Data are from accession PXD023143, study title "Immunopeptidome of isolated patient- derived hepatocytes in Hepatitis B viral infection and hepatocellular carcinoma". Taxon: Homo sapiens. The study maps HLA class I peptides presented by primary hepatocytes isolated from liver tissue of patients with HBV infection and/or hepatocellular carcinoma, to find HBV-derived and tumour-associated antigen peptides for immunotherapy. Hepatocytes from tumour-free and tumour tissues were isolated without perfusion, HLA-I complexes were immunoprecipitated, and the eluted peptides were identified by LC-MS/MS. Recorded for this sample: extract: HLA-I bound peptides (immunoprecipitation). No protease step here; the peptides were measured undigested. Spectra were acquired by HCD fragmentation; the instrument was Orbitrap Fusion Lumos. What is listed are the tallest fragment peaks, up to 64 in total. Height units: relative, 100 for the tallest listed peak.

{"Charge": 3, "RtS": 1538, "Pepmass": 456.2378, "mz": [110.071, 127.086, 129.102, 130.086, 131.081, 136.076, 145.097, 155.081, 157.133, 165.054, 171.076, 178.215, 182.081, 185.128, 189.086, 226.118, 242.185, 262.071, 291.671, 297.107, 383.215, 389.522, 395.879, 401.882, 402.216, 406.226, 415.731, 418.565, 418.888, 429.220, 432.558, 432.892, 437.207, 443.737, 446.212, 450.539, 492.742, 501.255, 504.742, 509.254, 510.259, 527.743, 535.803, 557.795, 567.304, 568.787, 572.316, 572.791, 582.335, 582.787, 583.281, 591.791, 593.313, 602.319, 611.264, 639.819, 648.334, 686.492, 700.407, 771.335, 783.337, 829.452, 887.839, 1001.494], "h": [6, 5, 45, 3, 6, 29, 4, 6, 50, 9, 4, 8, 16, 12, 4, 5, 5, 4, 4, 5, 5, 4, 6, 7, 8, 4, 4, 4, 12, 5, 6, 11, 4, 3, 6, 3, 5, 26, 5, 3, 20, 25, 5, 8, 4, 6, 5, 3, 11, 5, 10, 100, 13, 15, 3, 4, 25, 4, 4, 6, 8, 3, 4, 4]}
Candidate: ALKTRADKEGDY, 99%
Mods: none
Chemical formula: C58H95N17O21
Mass error: +2.0 ppm
Matched intensity: 48%
Bond coverage: 6 of 11
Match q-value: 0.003
Precursor neutral mass: 1365.692 Da
Fragment ions: 182.08 [y1], 297.11 [y2], 611.26 [y5], 527.74 [y9^2], 591.79 [y10^2], 648.33 [y11^2], 432.56 [y11^3], 185.13 [b2], 535.80 [b10^2], 593.31 [b11^2], 582.79 [y10-18^2], 583.28 [y10-17^2], 639.82 [y11-17^2], 157.13 [a2], 242.19 [int. LK], 136.08 [Y immonium]